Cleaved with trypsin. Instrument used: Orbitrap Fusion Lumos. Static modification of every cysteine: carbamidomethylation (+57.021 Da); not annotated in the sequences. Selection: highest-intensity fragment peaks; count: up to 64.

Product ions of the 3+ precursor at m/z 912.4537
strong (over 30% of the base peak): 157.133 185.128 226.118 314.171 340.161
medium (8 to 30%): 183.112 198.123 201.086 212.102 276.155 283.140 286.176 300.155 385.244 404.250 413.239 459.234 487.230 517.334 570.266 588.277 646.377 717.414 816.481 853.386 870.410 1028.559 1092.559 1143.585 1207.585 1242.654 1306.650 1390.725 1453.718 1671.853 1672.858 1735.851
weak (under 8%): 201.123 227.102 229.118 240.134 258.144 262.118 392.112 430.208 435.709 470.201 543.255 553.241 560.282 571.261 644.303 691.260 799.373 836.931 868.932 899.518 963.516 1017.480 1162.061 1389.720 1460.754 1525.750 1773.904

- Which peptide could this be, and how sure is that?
  IAEVPQNFTPNAFVDEM(ox)VAELKEK
ID confidence: 0.99

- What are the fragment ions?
  - a2, 157.133
- b2, 185.128
- int PQ-CO, 198.123
- int AE, 201.086
- int EV-CO, 201.123
- int PN, 212.102
- int PQ, 226.118
- int EV, 229.118
- y2-H2O, 258.144
- int NF, 262.118
- y2, 276.155
- int PNA, 283.140
- a3, 286.176
- int AEV, 300.155
- b3, 314.171
- int PQN, 340.161
- a4, 385.244
- int DEM(ox), 392.112
- y3, 404.250
- b4, 413.239
- int PNAF, 430.208
- int PQNF, 487.230
- y4, 517.334
- int PQNFT, 588.277
- int PNAFVD, 644.303
- y5, 646.377
- y6, 717.414
- y7, 816.481
- y8-CH4SO, 899.518
- y8, 963.516
- y9-CH4SO, 1028.559
- y9, 1092.559
- y10-CH4SO, 1143.585
- y20++, 1162.061
- y10, 1207.585
- y11-CH4SO, 1242.654
- y11, 1306.650
- y12-CH4SO, 1389.720
- y12-CH4SO M+1, 1390.725
- y12, 1453.718
- y13-CH4SO, 1460.754
- y15-CH4SO, 1671.853
- y15-CH4SO M+1, 1672.858
- y15, 1735.851

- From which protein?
  GMP synthase [glutamine-hydrolyzing] (guaA, A5FHB4), residues 187 to 210.